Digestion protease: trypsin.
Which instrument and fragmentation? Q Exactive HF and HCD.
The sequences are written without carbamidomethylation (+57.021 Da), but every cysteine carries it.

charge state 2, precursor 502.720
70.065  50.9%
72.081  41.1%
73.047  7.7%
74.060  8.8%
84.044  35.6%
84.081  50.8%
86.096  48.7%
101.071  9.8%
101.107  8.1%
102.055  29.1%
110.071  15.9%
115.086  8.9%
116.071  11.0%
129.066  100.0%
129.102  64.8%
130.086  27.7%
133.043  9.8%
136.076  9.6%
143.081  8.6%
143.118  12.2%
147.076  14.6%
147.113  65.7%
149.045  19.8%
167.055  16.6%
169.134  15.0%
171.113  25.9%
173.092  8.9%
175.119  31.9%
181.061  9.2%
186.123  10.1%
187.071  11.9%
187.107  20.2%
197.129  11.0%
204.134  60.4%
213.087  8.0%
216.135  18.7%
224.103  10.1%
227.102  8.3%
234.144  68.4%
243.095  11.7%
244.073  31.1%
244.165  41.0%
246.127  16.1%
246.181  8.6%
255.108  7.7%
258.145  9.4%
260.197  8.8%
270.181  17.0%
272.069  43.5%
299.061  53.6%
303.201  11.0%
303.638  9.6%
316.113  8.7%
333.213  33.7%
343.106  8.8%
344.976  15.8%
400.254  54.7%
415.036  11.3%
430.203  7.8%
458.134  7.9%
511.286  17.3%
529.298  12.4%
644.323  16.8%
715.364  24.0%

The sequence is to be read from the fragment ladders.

Given a precursor m/z of 502.720 and a charge of 2+, the neutral mass equals 1003.425 Da.

y series, reading in from the C-terminus, initial value water plus a proton (19.018):
y1 147.113: +128.095 = K
y2 204.134: +57.021 = G
y3 303.201: +99.067 = V
y4 400.254: +97.053 = P
y5 529.298: +129.044 = E
y6 644.323: +115.025 = D
y7 715.364: +71.041 = A
From the final y ion to the whole peptide (MH+): 289.07 = a gap consistent with C(+57.02) + E

Together the steps give [289.07 Da]ADEPVGK, with each open stretch written as its mass.

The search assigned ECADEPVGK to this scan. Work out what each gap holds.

289.07 Da is EC(cam), whose residues add up to 289.073.
Calculated mass 1003.428 Da; observed 1003.425 Da.

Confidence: 0.99
Fragment annotation:
mz,ion
70.07,immonium P
72.08,immonium V
84.04,immonium E-H2O
84.08,immonium K-NH3
101.11,immonium K
102.06,a1
129.10,y1-H2O
130.09,y1-NH3
133.04,immonium C(cam)
147.11,y1
186.12,y2-H2O
187.11,y2-NH3
204.13,y2
272.07,b2-H2O
303.20,y3
316.11,int ADE
343.11,b3-H2O
400.25,y4
458.13,b4-H2O
511.29,y5-H2O
529.30,y5
644.32,y6
715.36,y7